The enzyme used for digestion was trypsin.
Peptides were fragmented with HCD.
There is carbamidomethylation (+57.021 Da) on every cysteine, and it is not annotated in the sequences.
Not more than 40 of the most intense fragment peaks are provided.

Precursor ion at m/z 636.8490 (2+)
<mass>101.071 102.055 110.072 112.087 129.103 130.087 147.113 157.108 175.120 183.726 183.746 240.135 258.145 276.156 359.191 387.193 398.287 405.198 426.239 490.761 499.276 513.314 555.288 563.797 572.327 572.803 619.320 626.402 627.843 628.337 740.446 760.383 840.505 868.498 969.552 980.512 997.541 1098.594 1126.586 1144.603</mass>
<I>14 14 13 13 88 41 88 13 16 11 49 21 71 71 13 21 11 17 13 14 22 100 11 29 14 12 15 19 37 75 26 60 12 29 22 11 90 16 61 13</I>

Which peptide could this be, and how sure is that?
* RKLDLNQEEK	99%

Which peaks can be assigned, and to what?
{"101.07": "immonium Q", "102.06": "immonium E", "112.09": "immonium R-NH3", "129.10": "y1-H2O", "130.09": "y1-NH3", "147.11": "y1", "258.15": "y2-H2O", "276.16": "y2", "398.29": "b3", "405.20": "y3", "426.24": "b7-NH3^2", "490.76": "b8-NH3^2", "499.28": "b8^2", "513.31": "b4", "555.29": "b9-NH3^2", "563.80": "b9^2", "626.40": "b5", "627.84": "precursor-H2O^2", "628.34": "precursor-NH3^2", "740.45": "b6", "760.38": "y6", "840.51": "a7", "868.50": "b7", "969.55": "a8", "980.51": "b8-NH3", "997.54": "b8", "1098.59": "a9", "1126.59": "b9"}

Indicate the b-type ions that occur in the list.
b3, b4, b5, b6, b7, b8 and b9.

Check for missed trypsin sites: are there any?
2 (after R1 and K2).

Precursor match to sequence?
Theory gives m/z 636.8490; the error is then +0.1 ppm.

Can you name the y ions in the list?
y1, y2, y3 and y6.